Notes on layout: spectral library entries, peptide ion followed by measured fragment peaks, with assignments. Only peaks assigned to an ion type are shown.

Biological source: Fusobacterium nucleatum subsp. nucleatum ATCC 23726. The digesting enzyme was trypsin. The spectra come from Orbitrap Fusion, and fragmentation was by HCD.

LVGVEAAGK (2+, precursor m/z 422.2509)
185.165=100% a2
631.342=54% y7
275.173=32% y3
204.135=31% y2
129.102=30% y1-H2O
346.209=27% y4
286.141=21% internal GVE
157.098=20% internal VG
147.113=19% y1
357.180=18% internal GVEA
475.254=17% y5
213.160=15% b2
457.242=12% y5-H2O
730.411=9% y8
130.086=9% y1-NH3
186.124=6% y2-H2O
270.182=5% b3
574.322=4% y6
254.115=4% internal EAA-H2O
102.055=4% E immonium
201.087=4% internal EA
173.093=2% internal EA-CO
272.122=2% internal EAA
229.121=2% y5-H2O^2
300.157=2% internal VEA
Confidence: 99%

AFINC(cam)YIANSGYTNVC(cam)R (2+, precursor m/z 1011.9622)
1141.511=100% y10
1254.590=51% y11
1070.474=48% y9
219.114=33% b2
956.429=33% y8
1417.661=28% y12
869.401=27% y7
191.118=24% a2
438.149=22% internal NC(cam)Y
275.083=22% internal NC(cam)
1124.492=17% y10-NH3
1578.694=17% y13 iso1
335.151=16% y2
1577.680=15% y13
649.310=15% y5
193.098=12% internal GY-CO
175.119=12% y1
1691.721=12% y14
548.258=11% y4
388.168=11% internal INC(cam)
228.135=10% internal IN
812.372=9% y6
332.197=9% b3
606.273=9% b5
221.092=9% internal GY
1053.454=8% y9-NH3
1237.567=8% y11-NH3
446.245=8% b4
434.219=8% y3
296.109=7% internal C(cam)Y-CO
324.104=7% internal C(cam)Y
318.124=6% y2-NH3
531.244=5% y4-NH3
752.317=5% b6-NH3
1123.502=5% y10-H2O
1400.608=4% y12-NH3
Confidence: 99%

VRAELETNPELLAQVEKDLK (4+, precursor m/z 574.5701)
698.394=100% b6
456.264=87% b4
260.200=86% y2
569.350=85% b5
691.908=84% y12^2
913.487=74% b8
227.105=61% internal PE
930.540=60% y8
781.433=51% b7-H2O
340.192=51% internal PEL
799.444=39% b7
1043.622=36% y9
731.442=31% y6
632.370=30% y5
578.859=27% y10^2
670.398=26% a6
199.110=26% internal PE-CO
896.465=24% b8-NH3
859.505=23% y7
1156.711=22% y10
461.611=22% y12^3
503.327=18% y4
895.481=18% b8-H2O
453.274=16% internal PELL
216.101=16% internal TN
842.476=16% y7-NH3
199.183=16% internal LL-CO
643.375=14% y11^2
634.375=14% y11-H2O^2
375.228=13% y3
652.381=13% internal PELLAQ
243.138=12% internal EL
428.264=12% a4
465.774=12% y8^2
215.142=11% internal EL-CO
522.314=10% y9^2
391.216=10% b7-H2O^2
200.107=9% internal AQ
239.151=9% b2-NH3
227.181=9% internal LL
Confidence: 99%